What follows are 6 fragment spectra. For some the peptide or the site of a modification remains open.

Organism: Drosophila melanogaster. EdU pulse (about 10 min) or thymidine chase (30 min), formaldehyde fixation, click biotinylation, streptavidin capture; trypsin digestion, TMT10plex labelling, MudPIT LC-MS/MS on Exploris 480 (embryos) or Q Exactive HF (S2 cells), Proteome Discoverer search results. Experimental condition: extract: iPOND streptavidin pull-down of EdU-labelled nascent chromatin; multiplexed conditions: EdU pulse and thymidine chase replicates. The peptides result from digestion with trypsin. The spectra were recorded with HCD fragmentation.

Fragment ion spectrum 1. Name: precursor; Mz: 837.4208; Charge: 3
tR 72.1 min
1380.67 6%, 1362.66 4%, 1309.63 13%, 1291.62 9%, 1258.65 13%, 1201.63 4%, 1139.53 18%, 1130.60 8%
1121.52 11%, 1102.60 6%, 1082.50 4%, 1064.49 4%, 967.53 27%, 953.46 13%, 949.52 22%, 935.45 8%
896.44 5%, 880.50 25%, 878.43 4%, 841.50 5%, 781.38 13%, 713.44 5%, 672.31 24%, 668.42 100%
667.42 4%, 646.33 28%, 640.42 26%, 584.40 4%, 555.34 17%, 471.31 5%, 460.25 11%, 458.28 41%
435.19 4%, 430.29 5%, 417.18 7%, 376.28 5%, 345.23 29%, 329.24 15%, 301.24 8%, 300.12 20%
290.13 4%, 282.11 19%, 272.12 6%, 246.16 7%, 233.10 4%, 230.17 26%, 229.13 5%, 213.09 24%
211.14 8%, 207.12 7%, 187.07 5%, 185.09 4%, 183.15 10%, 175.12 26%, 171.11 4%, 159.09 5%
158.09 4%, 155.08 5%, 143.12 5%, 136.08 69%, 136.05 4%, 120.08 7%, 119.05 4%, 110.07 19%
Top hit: [+229.1629]-VEPLPDSYAGLGEGPH[+15.9949]WDVAR, probability 55%; alternatively [+229.1629]-VEPLPDSYAGLGEGP[+15.9949]HWDVAR, probability 20%
Annotated peaks under the best match: 668.42 b4, 136.08 Y immonium, 458.28 b2, 345.23 y3, 646.33 y5, 967.53 b7, 175.12 y1, 640.42 a4, 230.17 whole tag, 880.50 b6, 213.09 internal PD, 949.52 b7-H2O, 300.12 internal PDS, 282.11 internal PDS-H2O, 110.07 H immonium, 1139.53 y10, 555.34 b3, 329.24 b1, 1258.65 b10, 781.38 y6-H2O, 953.46 y8, 1309.63 y12, 460.25 y4, 1121.52 y10-H2O, 183.15 internal PL-CO, 1291.62 y12-H2O, 1130.60 b8, 211.14 internal PL, 935.45 y8-H2O, 301.24 a1, 246.16 y2, 1380.67 y13, 1102.60 a8, 896.44 y7, 430.29 a2, 229.13 y2-NH3, 159.09 W immonium, 143.12 internal GL-CO, 155.08 internal GP, 187.07 internal GE, 1201.63 b9, 185.09 internal PD-CO, 171.11 internal GL, 1082.50 y9, 1362.66 y13-H2O, 1064.49 y9-H2O, 878.43 y7-H2O, 158.09 y1-NH3

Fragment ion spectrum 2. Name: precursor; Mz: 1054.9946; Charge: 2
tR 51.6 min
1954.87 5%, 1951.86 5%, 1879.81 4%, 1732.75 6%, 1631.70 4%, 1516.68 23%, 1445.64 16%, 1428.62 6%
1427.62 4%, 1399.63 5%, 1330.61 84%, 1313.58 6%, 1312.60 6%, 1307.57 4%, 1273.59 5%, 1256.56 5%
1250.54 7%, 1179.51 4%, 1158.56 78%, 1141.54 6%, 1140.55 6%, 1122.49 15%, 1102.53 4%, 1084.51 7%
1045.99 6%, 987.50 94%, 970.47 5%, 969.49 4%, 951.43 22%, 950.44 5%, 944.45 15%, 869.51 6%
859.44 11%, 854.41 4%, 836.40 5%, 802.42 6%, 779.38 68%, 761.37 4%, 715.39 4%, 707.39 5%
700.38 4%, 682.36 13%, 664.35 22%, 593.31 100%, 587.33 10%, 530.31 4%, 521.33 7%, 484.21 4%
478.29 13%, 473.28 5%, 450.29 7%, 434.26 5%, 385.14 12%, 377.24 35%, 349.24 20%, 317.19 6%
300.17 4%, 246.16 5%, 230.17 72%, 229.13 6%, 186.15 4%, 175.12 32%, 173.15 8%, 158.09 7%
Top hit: [+229.1629]-FTDADGN[+0.9840]GNGAGSQGGGVAAR, probability 90%; alternatively [+229.1629]-FTDADGNGN[+0.9840]GAGSQGGGVAAR, probability 10%
Annotated peaks under the best match: 593.31 b3, 987.50 y12, 1330.61 y16, 1158.56 y14, 230.17 whole tag, 779.38 b5, 377.24 b1, 175.12 y1, 1516.68 y18, 951.43 b7, 664.35 b4, 349.24 a1, 1445.64 y17, 1122.49 b9, 478.29 b2, 859.44 y10, 587.33 y7, 1084.51 y13-NH3, 158.09 y1-NH3, 450.29 a2, 1250.54 b11, 1313.58 y16-NH3, 317.19 y3, 1732.75 y20, 229.13 y2-NH3, 802.42 y9, 1312.60 y16-H2O, 1140.55 y14-H2O, 1045.99 precursor-H2O(2+), 1141.54 y14-NH3, 1428.62 y17-NH3, 836.40 b6, 1273.59 y15, 246.16 y2, 970.47 y12-NH3, 1256.56 y15-NH3, 473.28 y5, 1631.70 y19, 715.39 y8, 1427.62 y17-H2O, 530.31 y6, 1179.51 b10, 969.49 y12-H2O, 1307.57 b12, 761.37 b5-H2O, 300.17 y3-NH3

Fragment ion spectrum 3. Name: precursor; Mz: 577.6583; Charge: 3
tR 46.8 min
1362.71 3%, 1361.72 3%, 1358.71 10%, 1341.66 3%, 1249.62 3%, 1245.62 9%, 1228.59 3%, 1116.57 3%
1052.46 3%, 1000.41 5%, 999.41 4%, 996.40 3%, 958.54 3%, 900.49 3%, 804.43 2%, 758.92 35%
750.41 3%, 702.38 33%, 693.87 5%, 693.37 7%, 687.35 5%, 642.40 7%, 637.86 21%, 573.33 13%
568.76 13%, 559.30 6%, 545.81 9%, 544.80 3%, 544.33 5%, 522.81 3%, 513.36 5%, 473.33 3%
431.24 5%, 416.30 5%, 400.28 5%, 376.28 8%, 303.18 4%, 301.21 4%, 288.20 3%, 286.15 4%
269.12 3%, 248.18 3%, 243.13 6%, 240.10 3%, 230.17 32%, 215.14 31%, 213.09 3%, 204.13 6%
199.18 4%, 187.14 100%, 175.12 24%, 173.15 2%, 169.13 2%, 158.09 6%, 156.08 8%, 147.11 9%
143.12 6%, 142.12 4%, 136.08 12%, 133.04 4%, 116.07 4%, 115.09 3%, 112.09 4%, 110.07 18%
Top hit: TLIEETK[+229.1629]QQQQR, probability 99%
Annotated peaks: 187.14 a2, 758.92 y10(2+), 702.38 y9(2+), 230.17 whole tag, 215.14 b2, 175.12 y1, 637.86 y8(2+), 573.33 y7(2+), 693.37 y9-H2O(2+), 559.30 y4, 158.09 y1-NH3, 243.13 internal IE, 687.35 b6, 693.87 y9-NH3(2+), 431.24 y3, 303.18 y2, 112.09 R-NH3 immonium, 286.15 y2-NH3, 750.41 y10-NH3(2+), 522.81 b7(2+)

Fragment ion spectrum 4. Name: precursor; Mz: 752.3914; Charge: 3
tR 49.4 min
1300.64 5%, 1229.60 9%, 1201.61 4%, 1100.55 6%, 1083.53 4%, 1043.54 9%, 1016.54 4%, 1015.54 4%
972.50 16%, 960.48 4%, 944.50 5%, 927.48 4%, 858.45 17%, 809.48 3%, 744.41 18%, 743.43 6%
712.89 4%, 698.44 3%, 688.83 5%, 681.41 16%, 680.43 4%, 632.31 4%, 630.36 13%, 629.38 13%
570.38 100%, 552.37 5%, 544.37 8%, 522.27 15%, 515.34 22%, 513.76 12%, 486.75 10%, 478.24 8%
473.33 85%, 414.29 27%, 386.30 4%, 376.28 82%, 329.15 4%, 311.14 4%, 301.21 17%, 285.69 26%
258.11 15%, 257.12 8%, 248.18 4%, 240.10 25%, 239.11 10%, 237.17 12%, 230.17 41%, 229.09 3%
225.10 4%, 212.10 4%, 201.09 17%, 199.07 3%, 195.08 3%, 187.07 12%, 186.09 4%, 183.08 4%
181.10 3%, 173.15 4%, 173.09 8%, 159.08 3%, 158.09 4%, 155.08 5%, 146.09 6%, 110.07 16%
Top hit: [+229.1629]-ALTNN[+0.9840]NNAGEAEQQPPK[+229.1629], probability 50%; alternatively [+229.1629]-ALTNNN[+0.9840]NAGEAEQQPPK[+229.1629], probability 25%; alternatively [+229.1629]-ALTN[+0.9840]NNNAGEAEQQPPK[+229.1629], probability 25%
Annotated peaks under the best match: 570.38 y3, 473.33 y2, 376.28 y1, 230.17 whole tag, 414.29 b2, 285.69 y3(2+), 240.10 internal EQ-H2O, 515.34 b3, 744.41 b5, 858.45 b6, 201.09 internal EA, 301.21 b1, 972.50 b7, 681.41 y4-NH3, 258.11 internal EQ, 629.38 b4, 237.17 y2(2+), 187.07 internal GE, 1043.54 b8, 1229.60 b10, 257.12 internal QQ, 173.09 internal EA-CO, 1100.55 b9, 1300.64 b11, 552.37 y3-H2O, 944.50 a7, 186.09 internal NA, 1016.54 a8 13C, 680.43 y4-H2O, 1083.53 b9-NH3, 311.14 internal AEQ-H2O, 158.09 internal NA-CO, 183.08 internal EA-H2O, 1201.61 a10, 329.15 internal AEQ, 1015.54 a8, 386.30 a2, 698.44 y4, 229.09 internal NN, 159.08 internal GE-CO, 809.48 y5-NH3

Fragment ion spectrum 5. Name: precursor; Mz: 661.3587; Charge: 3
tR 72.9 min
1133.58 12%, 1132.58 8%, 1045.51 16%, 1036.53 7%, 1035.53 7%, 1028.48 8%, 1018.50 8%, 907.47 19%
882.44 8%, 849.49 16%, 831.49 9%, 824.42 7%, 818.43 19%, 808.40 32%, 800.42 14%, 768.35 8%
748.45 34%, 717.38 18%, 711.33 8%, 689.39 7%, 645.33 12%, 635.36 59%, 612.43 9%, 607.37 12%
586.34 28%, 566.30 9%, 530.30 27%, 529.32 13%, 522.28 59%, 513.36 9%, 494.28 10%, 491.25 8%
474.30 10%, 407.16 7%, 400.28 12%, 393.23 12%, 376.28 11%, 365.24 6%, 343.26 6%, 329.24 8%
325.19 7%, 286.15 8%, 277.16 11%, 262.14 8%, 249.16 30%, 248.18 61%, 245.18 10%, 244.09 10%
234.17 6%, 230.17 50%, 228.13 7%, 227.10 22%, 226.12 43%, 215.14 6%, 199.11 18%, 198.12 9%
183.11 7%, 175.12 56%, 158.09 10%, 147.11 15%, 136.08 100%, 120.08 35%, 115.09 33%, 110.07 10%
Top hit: [+229.1629]-YELLTPQVYDQVQR selected as M+1, probability 99%
Annotated peaks: 136.08 Y immonium, 522.28 b2, 635.36 b3, 175.12 y1, 230.17 whole tag, 226.12 internal PQ, 748.45 b4, 808.40 y6, 530.30 y4, 907.47 y7, 199.11 internal TP, 849.49 b5, 607.37 a3, 645.33 y5, 1133.58 y9 13C, 393.23 b1, 244.09 internal DQ, 158.09 y1-NH3, 494.28 a2, 198.12 internal PQ-CO, 831.49 b5-H2O, 1132.58 y9, 1018.50 y8-NH3, 286.15 y2-NH3, 1036.53 y8 13C, 228.13 internal QV, 325.19 internal PQV, 1035.53 y8, 407.16 internal YDQ, 215.14 internal LT, 365.24 a1

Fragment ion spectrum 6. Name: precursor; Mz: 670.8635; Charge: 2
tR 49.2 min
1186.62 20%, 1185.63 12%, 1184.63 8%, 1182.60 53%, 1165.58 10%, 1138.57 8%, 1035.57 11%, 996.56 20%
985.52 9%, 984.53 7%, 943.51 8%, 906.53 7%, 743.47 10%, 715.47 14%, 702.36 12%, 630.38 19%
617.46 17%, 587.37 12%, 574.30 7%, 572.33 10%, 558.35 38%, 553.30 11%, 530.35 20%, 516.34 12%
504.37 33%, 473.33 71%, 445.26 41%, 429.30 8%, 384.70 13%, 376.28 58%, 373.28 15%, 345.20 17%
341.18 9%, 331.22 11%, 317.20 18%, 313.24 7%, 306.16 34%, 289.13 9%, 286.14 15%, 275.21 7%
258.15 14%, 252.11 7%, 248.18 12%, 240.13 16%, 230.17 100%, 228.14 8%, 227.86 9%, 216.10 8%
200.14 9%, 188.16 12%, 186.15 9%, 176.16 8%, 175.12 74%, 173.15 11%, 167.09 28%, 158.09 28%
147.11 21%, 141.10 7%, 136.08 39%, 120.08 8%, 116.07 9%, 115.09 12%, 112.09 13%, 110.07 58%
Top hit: TGK[+229.1629]NIYEMR, probability 99%
Annotated peaks: 230.17 whole tag, 175.12 y1, 136.08 Y immonium, 306.16 y2, 158.09 y1-NH3, 630.38 b4, 715.47 a5, 112.09 R-NH3 immonium, 516.34 b3, 1035.57 b7, 743.47 b5, 289.13 y2-NH3, 906.53 b6